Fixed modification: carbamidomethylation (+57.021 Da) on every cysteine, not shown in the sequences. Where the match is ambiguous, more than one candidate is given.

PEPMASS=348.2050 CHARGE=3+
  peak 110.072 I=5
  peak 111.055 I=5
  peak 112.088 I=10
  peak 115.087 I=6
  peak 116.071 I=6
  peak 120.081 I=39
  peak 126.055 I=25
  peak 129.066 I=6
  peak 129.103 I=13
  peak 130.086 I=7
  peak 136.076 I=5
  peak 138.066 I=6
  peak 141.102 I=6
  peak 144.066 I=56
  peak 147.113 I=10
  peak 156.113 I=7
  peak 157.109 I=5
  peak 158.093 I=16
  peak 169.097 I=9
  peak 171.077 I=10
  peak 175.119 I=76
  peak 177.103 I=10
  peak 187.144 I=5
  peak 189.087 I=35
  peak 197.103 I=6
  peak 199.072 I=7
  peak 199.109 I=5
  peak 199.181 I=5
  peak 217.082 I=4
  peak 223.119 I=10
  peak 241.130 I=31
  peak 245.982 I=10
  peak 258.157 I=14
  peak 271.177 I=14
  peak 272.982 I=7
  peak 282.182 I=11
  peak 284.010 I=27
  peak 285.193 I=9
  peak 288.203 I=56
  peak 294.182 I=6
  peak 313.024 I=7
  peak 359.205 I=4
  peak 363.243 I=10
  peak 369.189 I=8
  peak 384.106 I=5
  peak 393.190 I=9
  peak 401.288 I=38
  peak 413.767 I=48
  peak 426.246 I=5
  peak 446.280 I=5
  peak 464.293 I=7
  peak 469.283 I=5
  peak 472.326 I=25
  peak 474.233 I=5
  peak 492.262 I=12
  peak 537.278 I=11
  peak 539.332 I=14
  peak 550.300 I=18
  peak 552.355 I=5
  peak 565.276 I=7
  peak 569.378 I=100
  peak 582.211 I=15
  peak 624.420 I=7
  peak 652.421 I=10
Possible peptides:
1) N[Deamidated]TTRPALLR, probability 99%
PTMs: deamidation on N1
Chemical formula: C44H79N15O14
Intensity explained: 53%
Backbone bonds with an ion: 8 of 8
From protein: 5-hydroxytryptamine receptor 3A (HTR3A, P46098)
Residues: 28-36
Species: Homo sapiens
Observed mass: 1041.593 Da
Order not shown by the fragments: none
Fragment matches: 112.09 -> immonium R-NH3, 141.10 -> internal PA-CO, 157.11 -> y1-H2O, 158.09 -> y1-NH3, 169.10 -> internal PA, 175.12 -> y1, 189.09 -> a2, 199.07 -> b2-H2O, 217.08 -> b2, 258.16 -> internal TR, 271.18 -> y2-NH3, 282.18 -> internal PAL, 285.19 -> y5²⁺, 288.20 -> y2, 359.21 -> internal TTR, 363.24 -> y6²⁺, 401.29 -> y3, 413.77 -> y7²⁺, 426.25 -> internal TRPA, 464.29 -> y8²⁺, 472.33 -> y4, 474.23 -> b4, 552.36 -> y5-NH3, 569.38 -> y5

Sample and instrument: The origin of the sample is Homo sapiens. Proteins were cut into peptides with trypsin. Fragmented by HCD.